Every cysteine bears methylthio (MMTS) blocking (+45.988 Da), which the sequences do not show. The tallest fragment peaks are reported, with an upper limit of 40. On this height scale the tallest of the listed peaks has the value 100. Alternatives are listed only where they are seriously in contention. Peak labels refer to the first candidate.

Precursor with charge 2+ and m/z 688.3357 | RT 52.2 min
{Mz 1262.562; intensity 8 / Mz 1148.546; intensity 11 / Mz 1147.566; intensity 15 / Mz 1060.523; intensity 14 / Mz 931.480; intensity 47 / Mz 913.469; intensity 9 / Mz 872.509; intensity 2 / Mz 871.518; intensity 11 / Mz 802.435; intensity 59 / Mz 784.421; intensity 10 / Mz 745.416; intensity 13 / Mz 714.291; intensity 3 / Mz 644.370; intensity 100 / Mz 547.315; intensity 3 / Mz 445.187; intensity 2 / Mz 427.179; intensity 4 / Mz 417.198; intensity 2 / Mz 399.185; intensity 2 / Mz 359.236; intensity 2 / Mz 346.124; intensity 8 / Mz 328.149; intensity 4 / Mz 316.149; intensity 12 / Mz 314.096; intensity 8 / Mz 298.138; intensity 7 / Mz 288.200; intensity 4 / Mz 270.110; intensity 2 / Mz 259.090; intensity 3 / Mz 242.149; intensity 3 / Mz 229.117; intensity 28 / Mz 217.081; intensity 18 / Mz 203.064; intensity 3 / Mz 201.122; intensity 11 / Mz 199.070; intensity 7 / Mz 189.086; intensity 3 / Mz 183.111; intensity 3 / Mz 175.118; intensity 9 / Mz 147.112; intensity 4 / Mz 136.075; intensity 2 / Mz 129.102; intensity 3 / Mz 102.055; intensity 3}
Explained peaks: 175.118 (y1 +R), 288.200 (y2 +I), 359.236 (y3 +A), 547.315 (y5 +ST), 644.370 (y6 +P), 745.416 (y7 +T), 802.435 (y8 +G), 931.480 (y9 +E), 1060.523 (y10 +E), 1147.566 (y11 +S), 1262.562 (y12 +D), 229.117 (b2 +LD), 316.149 (b3 +S), 445.187 (b4 +E), 784.421 (y8-H2O), 913.469 (y9-H2O), 298.138 (b3-H2O), 427.179 (b4-H2O), 714.291 (b7-H2O), 201.122 (a2), 417.198 (a4), 189.086 (int ST), 199.070 (int SE-H2O), 203.064 (int DS), 217.081 (int SE), 259.090 (int EE), 346.124 (int SEE), 102.055 (immonium E)
Proposed sequence: LDSEEGTPSTAIR - 0.99
Elemental formula: C56H94N16O24; Explained intensity: 88%; Bond coverage: 11 of 12; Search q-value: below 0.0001; Protein match: Cyclin-dependent protein kinase PHO85 (PHO85, P17157); Protein's organism: Saccharomyces cerevisiae; Precursor neutral mass: 1374.657 Da

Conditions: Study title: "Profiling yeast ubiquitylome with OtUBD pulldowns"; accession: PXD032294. Organism: Saccharomyces cerevisiae. The sample: material: whole cell lysate, affinity pulldown eluate; medium: YPD; time: mid-exponential phase. The peptides come from proteins digested with trypsin. Instrument: Q Exactive.